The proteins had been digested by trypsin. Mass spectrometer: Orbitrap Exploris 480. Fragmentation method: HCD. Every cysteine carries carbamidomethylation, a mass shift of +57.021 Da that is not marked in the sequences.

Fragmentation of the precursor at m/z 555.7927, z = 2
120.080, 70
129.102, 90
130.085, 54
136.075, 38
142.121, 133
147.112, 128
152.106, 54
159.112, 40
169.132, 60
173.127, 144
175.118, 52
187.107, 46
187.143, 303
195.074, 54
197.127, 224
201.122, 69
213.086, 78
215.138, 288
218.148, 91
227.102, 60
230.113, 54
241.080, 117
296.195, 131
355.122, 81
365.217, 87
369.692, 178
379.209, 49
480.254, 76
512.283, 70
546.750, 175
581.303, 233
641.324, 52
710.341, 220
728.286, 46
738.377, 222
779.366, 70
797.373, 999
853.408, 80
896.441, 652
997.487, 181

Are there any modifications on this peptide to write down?
Modifications to report: none.

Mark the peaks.
175.12: y1 +R
379.21: y3 +FG
480.25: y4 +T
581.30: y5 +T
710.34: y6 +E
797.37: y7 +S
896.44: y8 +V
997.49: y9 +T
215.14: b2 +LT
779.37: y7-H2O
197.13: b2-H2O
296.20: b3-H2O
187.14: a2
159.11: internal VS-CO
173.13: internal TV-CO
187.11: internal VS
201.12: internal TV
120.08: imm. F

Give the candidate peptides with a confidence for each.
LTVSETTFGR
Certainty: 99%

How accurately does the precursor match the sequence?
A theoretical m/z of 555.7931 puts the error at -0.8 ppm.